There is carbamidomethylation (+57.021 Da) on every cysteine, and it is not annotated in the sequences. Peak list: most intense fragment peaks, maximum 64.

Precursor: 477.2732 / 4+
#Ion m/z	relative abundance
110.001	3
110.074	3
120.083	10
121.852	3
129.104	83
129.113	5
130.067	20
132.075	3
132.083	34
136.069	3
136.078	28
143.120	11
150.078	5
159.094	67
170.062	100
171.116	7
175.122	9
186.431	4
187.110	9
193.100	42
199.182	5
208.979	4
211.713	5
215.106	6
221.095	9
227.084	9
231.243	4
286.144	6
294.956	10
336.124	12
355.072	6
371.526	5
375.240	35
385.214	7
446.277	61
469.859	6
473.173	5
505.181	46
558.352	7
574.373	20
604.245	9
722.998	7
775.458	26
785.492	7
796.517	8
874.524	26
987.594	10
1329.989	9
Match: WGYDVAVKIVNSKAISR
Assignment confidence: fairly confident, 90%
Modified residues: none | Elemental formula: C87H140N24O24 | Calculated monoisotopic mass: 1905.0472 Da | Intensity explained: 38% | Backbone bonds with an ion: 8 of 16 | Species: Homo sapiens | Precursor neutral mass: 1905.064 Da | Order taken from the database: W1-V7, N11-S12, I15-S16
Peak identities: {"136.078": "immonium Y", "159.094": "immonium W", "175.122": "y1", "286.144": "int. DVA", "336.124": "int. GYD", "375.240": "y3", "385.214": "int. DVAV", "446.277": "y4", "558.352": "y10²⁺", "574.373": "y5", "775.458": "y7", "874.524": "y8", "987.594": "y9"}

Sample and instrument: The sample was obtained from Homo sapiens. For digestion, trypsin was used. Precursors were fragmented using HCD.